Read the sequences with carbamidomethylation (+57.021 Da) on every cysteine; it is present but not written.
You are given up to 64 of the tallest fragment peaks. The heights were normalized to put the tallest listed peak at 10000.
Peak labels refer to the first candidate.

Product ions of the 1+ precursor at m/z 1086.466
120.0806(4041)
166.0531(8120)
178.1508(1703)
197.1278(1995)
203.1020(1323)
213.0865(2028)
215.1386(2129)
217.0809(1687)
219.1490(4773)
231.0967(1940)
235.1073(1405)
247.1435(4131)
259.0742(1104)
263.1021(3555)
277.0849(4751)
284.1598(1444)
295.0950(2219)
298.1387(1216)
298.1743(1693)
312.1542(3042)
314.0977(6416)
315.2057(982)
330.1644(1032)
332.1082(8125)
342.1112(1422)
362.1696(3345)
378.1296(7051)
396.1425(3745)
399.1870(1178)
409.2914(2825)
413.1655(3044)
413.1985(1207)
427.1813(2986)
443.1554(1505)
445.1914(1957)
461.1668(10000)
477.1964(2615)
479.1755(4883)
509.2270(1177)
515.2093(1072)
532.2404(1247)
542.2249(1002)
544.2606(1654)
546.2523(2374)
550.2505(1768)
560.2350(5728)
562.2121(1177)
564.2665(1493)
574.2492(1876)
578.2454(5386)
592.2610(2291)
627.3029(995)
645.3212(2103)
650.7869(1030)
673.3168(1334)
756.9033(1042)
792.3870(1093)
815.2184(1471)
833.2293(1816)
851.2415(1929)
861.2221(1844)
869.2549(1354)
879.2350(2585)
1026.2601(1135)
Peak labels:
120.0806 Imm-F
166.0531 y1
219.1490 a2
231.0967 y2-CH4SO
247.1435 b2
277.0849 y2-H2O
295.0950 y2
312.1542 int(DTI-H2O)
314.0977 int(DDT-H2O)
330.1644 int(DTI)
332.1082 int(DDT)
362.1696 b3
378.1296 y3-H2O
396.1425 y3
445.1914 int(DDTI)
477.1964 b4
479.1755 int(FDDT)
509.2270 y4
550.2505 a5
560.2350 b5-H2O
578.2454 b5
592.2610 y5-H2O
673.3168 b6-H2O
Putative IDs:
1. VFDDTITEM[+15.9949], 0.99
PTMs: oxidation on M9
Share of listed intensity explained: 54%
Backbone bonds with an ion: 7 of 8
Protein: Probable E3 ubiquitin-protein ligase HERC1 (HERC1, Q15751)
Precursor neutral mass: 1085.459 Da
Residues the ladder does not order: V1-F2

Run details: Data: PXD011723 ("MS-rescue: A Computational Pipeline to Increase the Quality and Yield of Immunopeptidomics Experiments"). Derived from Homo sapiens. The peptides were measured without protease digestion. Analysis was carried out on Orbitrap Fusion Lumos.